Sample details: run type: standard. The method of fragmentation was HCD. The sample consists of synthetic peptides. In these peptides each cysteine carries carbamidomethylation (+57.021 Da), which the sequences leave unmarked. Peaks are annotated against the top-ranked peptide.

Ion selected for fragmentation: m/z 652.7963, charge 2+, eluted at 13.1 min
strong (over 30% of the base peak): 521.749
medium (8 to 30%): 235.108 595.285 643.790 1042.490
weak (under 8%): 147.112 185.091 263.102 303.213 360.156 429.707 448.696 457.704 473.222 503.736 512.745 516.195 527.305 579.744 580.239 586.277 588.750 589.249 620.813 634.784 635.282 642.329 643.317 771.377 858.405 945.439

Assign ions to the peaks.
y(1): 147.112
y(2): 303.213
y(4): 527.305
y(5): 642.329
y(6): 771.377
y(7): 858.405
y(7)^2: 429.707
y(8): 945.439
y(8)^2: 473.222
y(9): 1042.490
y(9)^2: 521.749
y(10)^2: 595.285
b(2): 263.102
b(3): 360.156
b(10)^2: 579.744
y(9)-H2O^2: 512.745
y(10)-H2O^2: 586.277
a(2): 235.108
precursor-H2O^2: 643.790
int. PS: 185.091
int. PSSED: 516.195

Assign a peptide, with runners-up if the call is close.
DFPSSEDSHRK (very high, 99%)